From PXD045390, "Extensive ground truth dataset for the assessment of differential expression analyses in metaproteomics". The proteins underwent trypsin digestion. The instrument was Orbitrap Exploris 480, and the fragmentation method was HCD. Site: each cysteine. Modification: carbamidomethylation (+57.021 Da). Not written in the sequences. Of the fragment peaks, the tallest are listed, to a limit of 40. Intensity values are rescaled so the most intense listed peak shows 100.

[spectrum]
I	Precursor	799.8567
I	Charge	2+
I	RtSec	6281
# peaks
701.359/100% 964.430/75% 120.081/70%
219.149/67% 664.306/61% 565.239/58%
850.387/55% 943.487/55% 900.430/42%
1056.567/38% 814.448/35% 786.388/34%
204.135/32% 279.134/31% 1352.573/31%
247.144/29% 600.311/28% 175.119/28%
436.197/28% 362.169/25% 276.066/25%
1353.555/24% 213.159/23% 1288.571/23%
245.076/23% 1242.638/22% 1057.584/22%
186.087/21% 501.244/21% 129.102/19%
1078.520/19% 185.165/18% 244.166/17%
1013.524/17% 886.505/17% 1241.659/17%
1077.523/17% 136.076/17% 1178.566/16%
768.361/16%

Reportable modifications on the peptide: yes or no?
Yes, record oxidation on M11.

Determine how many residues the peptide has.
Residues: 12.

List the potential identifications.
{"VFDCLNWVENM(ox)R": "very high, 99%"}

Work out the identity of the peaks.
imm(F)	120.081
y1	175.119
a2	219.149
b2	247.144
internal-DC	276.066
b3	362.169
y3	436.197
y4-64	501.244
y4	565.239
y5-64	600.311
y5	664.306
y6-64	786.388
y6	850.387
y7-64	900.430
y7	964.430
y8	1077.523
y8 M+1	1078.520
y10-64	1288.571
y10	1352.573

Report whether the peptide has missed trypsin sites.
No missed sites.

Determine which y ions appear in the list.
y1, y3, y4, y5, y6, y7, y8 and y10.